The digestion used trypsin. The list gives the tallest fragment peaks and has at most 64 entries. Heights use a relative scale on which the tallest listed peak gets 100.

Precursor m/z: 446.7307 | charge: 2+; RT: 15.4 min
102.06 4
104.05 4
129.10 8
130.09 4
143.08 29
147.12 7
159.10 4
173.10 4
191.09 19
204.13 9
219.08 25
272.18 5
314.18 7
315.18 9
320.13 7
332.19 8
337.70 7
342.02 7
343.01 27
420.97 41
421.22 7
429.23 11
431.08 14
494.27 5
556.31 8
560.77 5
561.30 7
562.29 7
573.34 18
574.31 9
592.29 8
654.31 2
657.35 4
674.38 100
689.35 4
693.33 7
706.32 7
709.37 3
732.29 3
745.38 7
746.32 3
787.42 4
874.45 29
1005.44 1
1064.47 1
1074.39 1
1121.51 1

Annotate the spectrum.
{"129.10": "y1-H2O", "130.09": "y1-NH3", "191.09": "a2", "204.13": "y2", "219.08": "b2", "314.18": "y3-H2O", "320.13": "b3", "332.19": "y3", "337.70": "y6++", "556.31": "y5-NH3", "573.34": "y5", "657.35": "y6-NH3", "674.38": "y6"}

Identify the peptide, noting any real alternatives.
SMTQLQGK
Confidence: 90%

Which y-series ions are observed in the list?
y2, y3, y5 and y6.

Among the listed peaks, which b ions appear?
b2 and b3.

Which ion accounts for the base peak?
It is y6 at m/z 674.38: the last 6 residues (TQLQGK), charge 1+.